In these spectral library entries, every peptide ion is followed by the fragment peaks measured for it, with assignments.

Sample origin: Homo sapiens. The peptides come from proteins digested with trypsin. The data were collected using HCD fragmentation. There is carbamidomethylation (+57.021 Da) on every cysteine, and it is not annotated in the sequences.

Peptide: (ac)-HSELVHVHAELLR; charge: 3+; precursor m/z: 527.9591
- 974.559 22 [y8]
- 837.505 24 [y7]
- 779.437 8
- 777.361 67
- 738.431 69 [y6]
- 664.277 42
- 608.309 9 [b5]
- 607.255 7
- 601.371 38 [y5]
- 596.353 6
- 590.299 10 [b5-H2O]
- 566.297 13
- 530.331 13 [y4]
- 522.293 7
- 510.238 6
- 509.241 19 [b4]
- 496.998 8
- 492.227 34
- 401.287 14 [y3]
- 396.154 7 [b3]
- 373.187 7 [b6++]
- 369.719 17 [y6++]
- 330.168 11 [internal SEL]
- 284.011 8
- 277.157 25
- 267.110 11 [b2]
- 249.161 100
- 249.100 7 [b2-H2O]
- 237.136 20 [internal VH]
- 232.141 16
- 217.083 14 [internal SE]
- 209.141 13 [internal VH-CO]
- 209.105 10 [internal HA]
- 180.078 36 [b1]
- 175.120 32 [y1]
- 152.083 42 [a1]
- 136.077 88
- 129.103 15
- 120.082 12
- 110.072 93 [Imm-H]
Est. probability: 0.99

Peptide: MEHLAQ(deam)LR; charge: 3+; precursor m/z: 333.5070
- 601.367 55 [y5]
- 488.282 53 [y4]
- 487.301 7
- 463.231 15
- 446.272 8
- 425.236 9 [y7-H2O++]
- 417.246 34 [y3]
- 399.234 16 [y3-H2O]
- 398.149 13 [b3]
- 380.194 7 [internal EHL]
- 369.715 10 [y6++]
- 362.182 16 [internal EHL-H2O]
- 350.145 18
- 317.019 6
- 312.178 17
- 299.993 9
- 290.978 9
- 289.024 8
- 288.203 100 [y2]
- 277.093 5
- 275.008 22
- 271.177 10 [y2-NH3]
- 271.014 19
- 267.109 25 [internal EH]
- 255.990 32
- 255.019 34
- 254.011 6
- 251.149 6 [internal HL]
- 250.081 5
- 249.098 63 [internal EH-H2O]
- 245.070 8
- 231.019 16
- 230.011 44
- 221.103 31
- 213.992 39
- 176.081 8
- 175.119 39 [y1]
- 158.092 10 [y1-NH3]
- 120.081 23
- 110.072 24 [Imm-H]
Est. probability: 0.99